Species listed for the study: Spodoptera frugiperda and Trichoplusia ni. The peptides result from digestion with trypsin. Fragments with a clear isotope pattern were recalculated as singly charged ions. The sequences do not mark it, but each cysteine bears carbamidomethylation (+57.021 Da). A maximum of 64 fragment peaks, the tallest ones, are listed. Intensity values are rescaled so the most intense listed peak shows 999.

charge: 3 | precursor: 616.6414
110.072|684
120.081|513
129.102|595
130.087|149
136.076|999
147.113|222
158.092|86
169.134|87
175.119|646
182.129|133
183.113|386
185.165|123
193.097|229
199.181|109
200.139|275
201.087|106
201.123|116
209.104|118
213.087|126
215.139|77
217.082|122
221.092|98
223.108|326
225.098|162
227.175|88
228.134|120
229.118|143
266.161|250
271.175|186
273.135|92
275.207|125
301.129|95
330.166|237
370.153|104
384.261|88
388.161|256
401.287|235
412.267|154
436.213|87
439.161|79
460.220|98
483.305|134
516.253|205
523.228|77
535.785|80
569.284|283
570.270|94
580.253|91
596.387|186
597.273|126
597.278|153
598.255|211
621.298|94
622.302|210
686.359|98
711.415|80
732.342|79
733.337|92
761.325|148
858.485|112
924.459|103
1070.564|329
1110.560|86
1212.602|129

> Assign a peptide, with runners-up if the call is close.
QVYSHYPDFDLAHKK
Chance of being right: 99%
Other candidates: -

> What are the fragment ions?
147.113 (y1) | 275.207 (y2) | 412.267 (y3) | 483.305 (y4) | 596.387 (y5) | 711.415 (y6) | 858.485 (y7) | 1070.564 (y9) | 535.785 (y9++) | 228.134 (b2) | 129.102 (y1-H2O) | 130.087 (y1-NH3) | 460.220 (b4-H2O) | 597.278 (b5-H2O) | 761.325 (b6-NH3) | 200.139 (a2) | 924.459 (parent++) | 370.153 (int(YSH-H2O)) | 388.161 (int(YSH)) | 110.072 (immonium H) | 120.081 (immonium F) | 136.076 (immonium Y)

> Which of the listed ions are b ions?
b2.

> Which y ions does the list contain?
y1, y2, y3, y4, y5, y6, y7 and y9.

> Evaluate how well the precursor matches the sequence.
With a calculated m/z of 616.6407, the error comes to +1.2 ppm.

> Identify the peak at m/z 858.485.
The signal at m/z 858.485 is annotated y7: the last 7 residues (FDLAHKK), charge 1+.